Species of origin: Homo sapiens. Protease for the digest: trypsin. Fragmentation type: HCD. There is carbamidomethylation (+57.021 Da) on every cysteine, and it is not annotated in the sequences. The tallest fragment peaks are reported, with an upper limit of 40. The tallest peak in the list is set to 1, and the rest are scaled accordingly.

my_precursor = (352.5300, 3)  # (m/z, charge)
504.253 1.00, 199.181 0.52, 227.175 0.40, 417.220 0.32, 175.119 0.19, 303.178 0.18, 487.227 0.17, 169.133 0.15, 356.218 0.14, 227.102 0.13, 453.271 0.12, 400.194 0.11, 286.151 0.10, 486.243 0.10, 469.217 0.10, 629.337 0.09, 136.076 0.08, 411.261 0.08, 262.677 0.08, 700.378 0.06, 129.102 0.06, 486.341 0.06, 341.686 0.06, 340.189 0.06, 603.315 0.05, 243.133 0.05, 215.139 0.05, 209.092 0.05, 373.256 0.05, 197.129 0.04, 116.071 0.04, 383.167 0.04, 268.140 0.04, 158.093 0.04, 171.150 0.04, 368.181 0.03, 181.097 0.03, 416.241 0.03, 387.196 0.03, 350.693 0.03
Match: LLEPVSNQR - 0.90
Modifications: none
Monoisotopic mass: 1054.5771 Da
Error: -8.5 ppm
Matched intensity: 82%
Observed mass: 1054.568 Da
Annotated peaks: y(1)-NH3 = 158.09; int PV-CO = 169.13; y(1) = 175.12; int PV = 197.13; a(2) = 199.18; int EP-H2O = 209.09; int LE-CO = 215.14; int EP = 227.10; b(2) = 227.18; int LE = 243.13; y(2)-NH3 = 286.15; y(2) = 303.18; int LEP = 340.19; y(6)-H2O++ = 341.69; y(6)++ = 350.69; b(3) = 356.22; y(3)-NH3 = 400.19; y(3) = 417.22; b(4) = 453.27; y(4)-H2O = 486.24; y(4)-NH3 = 487.23; y(4) = 504.25; y(5) = 603.32; y(6) = 700.38